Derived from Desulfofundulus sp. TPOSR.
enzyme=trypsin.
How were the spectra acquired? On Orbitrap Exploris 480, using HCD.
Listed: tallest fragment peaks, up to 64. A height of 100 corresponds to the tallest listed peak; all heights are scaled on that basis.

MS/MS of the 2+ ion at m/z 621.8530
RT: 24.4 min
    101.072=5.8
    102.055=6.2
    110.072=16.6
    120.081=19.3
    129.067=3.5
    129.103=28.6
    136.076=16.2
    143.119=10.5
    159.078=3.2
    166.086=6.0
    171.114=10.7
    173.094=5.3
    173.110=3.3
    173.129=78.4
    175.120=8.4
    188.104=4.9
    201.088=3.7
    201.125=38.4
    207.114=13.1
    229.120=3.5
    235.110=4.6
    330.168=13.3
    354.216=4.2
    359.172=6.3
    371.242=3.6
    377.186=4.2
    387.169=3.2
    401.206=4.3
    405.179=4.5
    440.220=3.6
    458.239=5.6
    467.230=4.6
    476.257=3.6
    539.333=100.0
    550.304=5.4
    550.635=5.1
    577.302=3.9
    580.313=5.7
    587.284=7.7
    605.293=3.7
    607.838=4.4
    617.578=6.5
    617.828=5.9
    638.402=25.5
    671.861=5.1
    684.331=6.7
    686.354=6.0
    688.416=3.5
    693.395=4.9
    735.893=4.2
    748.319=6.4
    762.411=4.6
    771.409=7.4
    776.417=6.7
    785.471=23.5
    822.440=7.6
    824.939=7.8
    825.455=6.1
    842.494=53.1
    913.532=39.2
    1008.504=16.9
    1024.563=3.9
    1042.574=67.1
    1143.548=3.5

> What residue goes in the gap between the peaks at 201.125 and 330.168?
The match is glutamate (E): gap 129.043, residue mass 129.043.

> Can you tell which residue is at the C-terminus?
Arginine, i.e. R.

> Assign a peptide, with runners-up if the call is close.
1. TVEAGFVPAPVR - 90%

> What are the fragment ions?
539.333 [y5], 173.129 [a2], 1042.574 [y10], 842.494 [y8], 913.532 [y9], 201.125 [b2], 638.402 [y6], 785.471 [y7], 120.081 [imm F], 330.168 [b3], 175.120 [y1], 587.284 [b6-H2O], 102.055 [imm E], 686.354 [b7-H2O], 101.072 [internal-AG-CO], 173.094 [internal-EA-CO], 405.179 [internal-EAGF], 401.206 [b4], 354.216 [y3-NH3], 1024.563 [y10-H2O], 577.302 [a6], 201.088 [internal-EA], 605.293 [b6], 440.220 [b5-H2O], 371.242 [y3], 129.067 [internal-AG], 229.120 [internal-VE]

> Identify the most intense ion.
That peak, m/z 539.333, is y5: the last 5 residues (PAPVR), charge 1+.

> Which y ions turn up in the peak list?
y1, y3, y5, y6, y7, y8, y9 and y10.

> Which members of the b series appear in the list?
b2, b3, b4 and b6.

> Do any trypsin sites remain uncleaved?
Count: 0.